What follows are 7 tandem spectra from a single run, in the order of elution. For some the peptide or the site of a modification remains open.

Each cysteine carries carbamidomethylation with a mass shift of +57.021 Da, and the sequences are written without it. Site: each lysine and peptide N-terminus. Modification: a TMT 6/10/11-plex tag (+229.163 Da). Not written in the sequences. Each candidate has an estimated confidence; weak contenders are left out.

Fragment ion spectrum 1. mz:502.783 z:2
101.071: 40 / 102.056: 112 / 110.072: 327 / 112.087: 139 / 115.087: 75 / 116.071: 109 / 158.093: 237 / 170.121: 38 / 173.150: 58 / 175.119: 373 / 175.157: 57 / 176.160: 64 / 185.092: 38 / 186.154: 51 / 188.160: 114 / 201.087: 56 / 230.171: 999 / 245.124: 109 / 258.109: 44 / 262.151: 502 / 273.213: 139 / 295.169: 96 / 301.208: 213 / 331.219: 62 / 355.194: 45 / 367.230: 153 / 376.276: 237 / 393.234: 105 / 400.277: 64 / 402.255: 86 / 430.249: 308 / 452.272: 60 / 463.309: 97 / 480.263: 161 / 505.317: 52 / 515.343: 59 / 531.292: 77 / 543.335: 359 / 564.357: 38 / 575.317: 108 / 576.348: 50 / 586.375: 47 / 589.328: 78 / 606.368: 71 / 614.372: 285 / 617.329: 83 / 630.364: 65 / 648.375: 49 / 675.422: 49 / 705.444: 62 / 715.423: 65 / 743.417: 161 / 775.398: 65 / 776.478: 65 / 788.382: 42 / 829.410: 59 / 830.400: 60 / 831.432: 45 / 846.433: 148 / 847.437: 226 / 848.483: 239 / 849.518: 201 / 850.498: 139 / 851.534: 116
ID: AELAESR
Reliability: fair
Competing matches: -
Assigned peaks: 175.12 is y1 | 262.15 is y2 | 575.32 is y5 | 301.21 is b1 | 430.25 is b2 | 543.34 is b3 | 614.37 is b4 | 743.42 is b5 | 158.09 is y1-NH3 | 245.12 is y2-NH3 | 273.21 is a1 | 402.26 is a2 | 515.34 is a3 | 586.38 is a4 | 715.42 is a5 | 102.06 is immonium E | 112.09 is immonium R-NH3 | 230.17 is cleaved tag

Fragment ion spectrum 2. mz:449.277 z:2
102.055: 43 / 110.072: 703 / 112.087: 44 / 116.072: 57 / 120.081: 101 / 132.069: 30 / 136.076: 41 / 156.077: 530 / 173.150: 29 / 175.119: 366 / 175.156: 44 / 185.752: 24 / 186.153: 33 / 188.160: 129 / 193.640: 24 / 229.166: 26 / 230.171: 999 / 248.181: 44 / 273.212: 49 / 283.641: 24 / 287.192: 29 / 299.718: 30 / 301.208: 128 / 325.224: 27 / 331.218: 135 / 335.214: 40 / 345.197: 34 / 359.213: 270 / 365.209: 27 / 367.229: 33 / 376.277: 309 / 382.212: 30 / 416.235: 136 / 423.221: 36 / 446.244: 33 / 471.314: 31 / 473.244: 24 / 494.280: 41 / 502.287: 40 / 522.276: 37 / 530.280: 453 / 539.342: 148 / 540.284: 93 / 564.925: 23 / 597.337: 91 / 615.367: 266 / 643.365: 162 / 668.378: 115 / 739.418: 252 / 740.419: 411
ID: unknown

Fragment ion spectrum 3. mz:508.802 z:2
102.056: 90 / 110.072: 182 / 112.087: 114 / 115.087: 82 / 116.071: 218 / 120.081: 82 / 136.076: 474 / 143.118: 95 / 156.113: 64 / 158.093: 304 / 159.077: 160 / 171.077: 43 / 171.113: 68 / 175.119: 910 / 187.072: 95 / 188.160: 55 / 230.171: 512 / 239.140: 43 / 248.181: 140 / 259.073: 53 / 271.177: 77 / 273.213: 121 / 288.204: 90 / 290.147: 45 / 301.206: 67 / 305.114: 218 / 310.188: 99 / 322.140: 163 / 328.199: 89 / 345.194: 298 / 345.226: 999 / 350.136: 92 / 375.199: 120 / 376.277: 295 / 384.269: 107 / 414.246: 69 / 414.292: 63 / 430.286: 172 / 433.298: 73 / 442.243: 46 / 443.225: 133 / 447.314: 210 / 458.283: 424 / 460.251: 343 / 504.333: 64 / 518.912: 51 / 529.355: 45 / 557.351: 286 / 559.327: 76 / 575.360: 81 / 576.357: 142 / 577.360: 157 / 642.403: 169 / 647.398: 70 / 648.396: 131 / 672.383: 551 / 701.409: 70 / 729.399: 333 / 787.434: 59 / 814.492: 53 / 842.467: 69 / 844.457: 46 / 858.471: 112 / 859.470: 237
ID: no confident match

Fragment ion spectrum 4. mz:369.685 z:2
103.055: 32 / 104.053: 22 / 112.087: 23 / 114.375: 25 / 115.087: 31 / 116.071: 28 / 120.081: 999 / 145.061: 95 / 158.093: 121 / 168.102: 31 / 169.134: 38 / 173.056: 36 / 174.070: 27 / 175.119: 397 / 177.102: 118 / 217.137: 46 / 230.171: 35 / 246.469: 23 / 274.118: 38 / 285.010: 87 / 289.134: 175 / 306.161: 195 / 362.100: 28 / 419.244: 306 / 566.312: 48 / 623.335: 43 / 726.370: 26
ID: unidentified

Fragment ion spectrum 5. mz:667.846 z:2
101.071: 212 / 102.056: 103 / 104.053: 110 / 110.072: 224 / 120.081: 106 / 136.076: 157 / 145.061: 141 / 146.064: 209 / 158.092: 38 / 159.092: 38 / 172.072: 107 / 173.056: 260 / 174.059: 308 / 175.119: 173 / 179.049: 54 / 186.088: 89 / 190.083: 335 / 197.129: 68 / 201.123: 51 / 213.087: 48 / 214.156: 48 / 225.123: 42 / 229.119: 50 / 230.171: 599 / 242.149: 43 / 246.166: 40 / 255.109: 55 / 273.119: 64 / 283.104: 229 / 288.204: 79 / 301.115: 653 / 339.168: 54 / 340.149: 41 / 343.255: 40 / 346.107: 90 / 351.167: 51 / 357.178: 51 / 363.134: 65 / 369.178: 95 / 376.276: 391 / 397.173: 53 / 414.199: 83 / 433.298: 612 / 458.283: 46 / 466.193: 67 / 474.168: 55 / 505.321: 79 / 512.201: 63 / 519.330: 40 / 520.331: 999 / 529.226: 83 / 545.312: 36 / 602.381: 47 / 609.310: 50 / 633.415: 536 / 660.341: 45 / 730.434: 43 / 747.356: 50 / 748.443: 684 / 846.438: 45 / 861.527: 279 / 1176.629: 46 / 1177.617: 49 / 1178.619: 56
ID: unknown

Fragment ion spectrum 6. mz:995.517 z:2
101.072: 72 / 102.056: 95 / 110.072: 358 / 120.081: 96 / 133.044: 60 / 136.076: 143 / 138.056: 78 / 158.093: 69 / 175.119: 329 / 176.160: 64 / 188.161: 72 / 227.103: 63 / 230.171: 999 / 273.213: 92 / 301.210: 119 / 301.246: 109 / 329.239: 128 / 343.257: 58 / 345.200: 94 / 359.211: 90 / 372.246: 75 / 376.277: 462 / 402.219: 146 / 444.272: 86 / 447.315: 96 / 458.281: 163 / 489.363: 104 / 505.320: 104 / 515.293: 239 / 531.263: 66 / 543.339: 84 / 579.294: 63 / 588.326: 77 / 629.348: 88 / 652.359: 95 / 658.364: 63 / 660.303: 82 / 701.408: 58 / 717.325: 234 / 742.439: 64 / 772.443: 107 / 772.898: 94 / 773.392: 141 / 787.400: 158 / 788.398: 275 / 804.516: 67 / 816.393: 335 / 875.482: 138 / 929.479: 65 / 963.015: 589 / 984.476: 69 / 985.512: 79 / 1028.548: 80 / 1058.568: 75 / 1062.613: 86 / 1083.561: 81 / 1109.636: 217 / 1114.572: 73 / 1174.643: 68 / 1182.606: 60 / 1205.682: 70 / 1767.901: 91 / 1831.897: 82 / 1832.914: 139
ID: not identified

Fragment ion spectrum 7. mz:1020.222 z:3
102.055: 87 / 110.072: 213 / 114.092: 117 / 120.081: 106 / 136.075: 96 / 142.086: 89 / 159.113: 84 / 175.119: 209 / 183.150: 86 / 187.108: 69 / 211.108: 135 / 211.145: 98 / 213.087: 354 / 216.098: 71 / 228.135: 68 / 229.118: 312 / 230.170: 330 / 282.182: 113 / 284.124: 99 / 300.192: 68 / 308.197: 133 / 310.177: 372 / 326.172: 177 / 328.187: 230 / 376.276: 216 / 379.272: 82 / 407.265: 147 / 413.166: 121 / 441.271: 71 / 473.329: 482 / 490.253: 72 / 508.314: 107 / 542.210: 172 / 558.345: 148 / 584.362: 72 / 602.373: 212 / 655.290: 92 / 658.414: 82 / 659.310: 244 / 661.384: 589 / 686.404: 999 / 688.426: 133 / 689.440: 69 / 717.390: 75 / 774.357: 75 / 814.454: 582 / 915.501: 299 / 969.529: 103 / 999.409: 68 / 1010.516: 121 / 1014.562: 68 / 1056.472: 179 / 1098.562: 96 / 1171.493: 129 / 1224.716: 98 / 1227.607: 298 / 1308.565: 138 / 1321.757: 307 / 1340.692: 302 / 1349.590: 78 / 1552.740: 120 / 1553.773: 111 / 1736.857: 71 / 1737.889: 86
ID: unknown
Part of the spectrum fits: GTGLQPGEEELPDIAPPLVTPDEPK/3 at m/z 1019.88, with 376.28 is y1 | 473.33 is y2 | 558.35 is b4 | 602.37 is y3 | 686.40 is b5 | 814.45 is y5 | 915.50 is y6 | 1014.56 is y7 | 1098.56 is b9 | 1227.61 is b10 | 1321.76 is y10 | 1340.69 is b11

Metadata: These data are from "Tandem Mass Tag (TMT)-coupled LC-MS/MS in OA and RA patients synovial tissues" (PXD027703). The biological material was derived from Homo sapiens. Quantitative proteomics comparing synovial tissue from rheumatoid arthritis and osteoarthritis patients undergoing joint replacement. Patient samples were pooled into three groups per disease, TMT-labelled, combined into one multiplex and fractionated by high pH reversed phase; each run is one fraction of the mixed sample. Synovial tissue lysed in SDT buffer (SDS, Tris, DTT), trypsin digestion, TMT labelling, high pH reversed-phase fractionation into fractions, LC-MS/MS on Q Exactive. Protease used: trypsin. Peptides were fragmented with HCD and the spectra were recorded on Q Exactive.